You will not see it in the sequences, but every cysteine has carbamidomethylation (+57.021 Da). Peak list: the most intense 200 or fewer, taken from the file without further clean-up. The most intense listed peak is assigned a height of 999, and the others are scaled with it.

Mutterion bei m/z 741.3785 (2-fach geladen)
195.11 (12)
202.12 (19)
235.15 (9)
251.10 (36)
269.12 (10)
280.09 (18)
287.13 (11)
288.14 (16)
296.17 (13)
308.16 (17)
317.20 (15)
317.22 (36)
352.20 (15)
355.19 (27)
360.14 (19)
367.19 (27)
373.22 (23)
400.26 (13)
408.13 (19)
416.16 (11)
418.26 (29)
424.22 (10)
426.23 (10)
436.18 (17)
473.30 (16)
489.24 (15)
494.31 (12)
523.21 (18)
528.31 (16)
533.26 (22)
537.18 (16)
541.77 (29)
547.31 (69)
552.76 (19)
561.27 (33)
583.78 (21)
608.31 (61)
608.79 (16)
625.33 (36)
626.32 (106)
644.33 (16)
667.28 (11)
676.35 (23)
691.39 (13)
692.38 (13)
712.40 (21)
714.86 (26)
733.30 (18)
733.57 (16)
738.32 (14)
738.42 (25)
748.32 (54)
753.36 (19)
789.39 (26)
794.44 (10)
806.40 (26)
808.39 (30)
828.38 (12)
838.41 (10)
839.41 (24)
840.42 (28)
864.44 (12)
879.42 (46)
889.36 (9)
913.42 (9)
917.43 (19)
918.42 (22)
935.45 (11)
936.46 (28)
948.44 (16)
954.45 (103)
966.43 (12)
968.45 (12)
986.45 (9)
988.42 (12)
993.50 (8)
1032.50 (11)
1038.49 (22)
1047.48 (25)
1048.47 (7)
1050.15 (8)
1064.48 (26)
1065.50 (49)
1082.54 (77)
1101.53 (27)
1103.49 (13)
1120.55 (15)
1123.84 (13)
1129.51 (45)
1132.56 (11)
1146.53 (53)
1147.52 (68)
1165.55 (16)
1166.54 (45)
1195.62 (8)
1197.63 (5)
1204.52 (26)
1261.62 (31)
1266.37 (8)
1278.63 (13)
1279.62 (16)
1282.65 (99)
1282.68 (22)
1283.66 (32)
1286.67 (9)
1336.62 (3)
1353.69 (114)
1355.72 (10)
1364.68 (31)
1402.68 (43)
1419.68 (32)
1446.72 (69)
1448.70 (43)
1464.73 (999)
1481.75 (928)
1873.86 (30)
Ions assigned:
* 317.22 = y3
* 418.26 = y4
* 547.31 = y5
* 676.35 = y6
* 839.41 = y7
* 954.45 = y8
* 1082.54 = y9
* 541.77 = y9^2+
* 1195.62 = y10
* 1282.65 = y11
* 1353.69 = y12
* 528.31 = b5
* 806.40 = b7
* 935.45 = b8
* 1064.48 = b9
* 1165.55 = b10
* 1278.63 = b11
* 400.26 = y4-H2O
* 1065.50 = y9-NH3
* 533.26 = y9-NH3^2+
* 625.33 = b6-H2O
* 626.32 = b6-NH3
* 789.39 = b7-NH3
* 917.43 = b8-H2O
* 918.42 = b8-NH3
* 1047.48 = b9-NH3
* 1147.52 = b10-H2O
* 1261.62 = b11-NH3
* 1481.75 = prec
* 360.14 = internal EET
* 523.21 = internal YEET
* 537.18 = internal DYEE
* 1283.66 = y11 iso1
Sequence: QASLKDYEETIGK (99%)
Molecular formula: C64H104N16O24
Precursor mass error: +1.0 ppm
Cleavages seen: 11 of 12
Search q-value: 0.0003
Observed mass: 1480.742 Da
Order not shown by the fragments: G12-K13

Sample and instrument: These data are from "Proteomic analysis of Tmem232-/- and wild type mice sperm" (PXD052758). Species: Mus musculus. The sample: material: sperm from caudal epididymis; time: 8 weeks old; multiplexed genotypes: Tmem232 knockout and wild type. enzyme=trypsin. Source instrument: timsTOF Pro. Processing: isotope clusters collapsed and converted to charge 1; other peaks left as measured.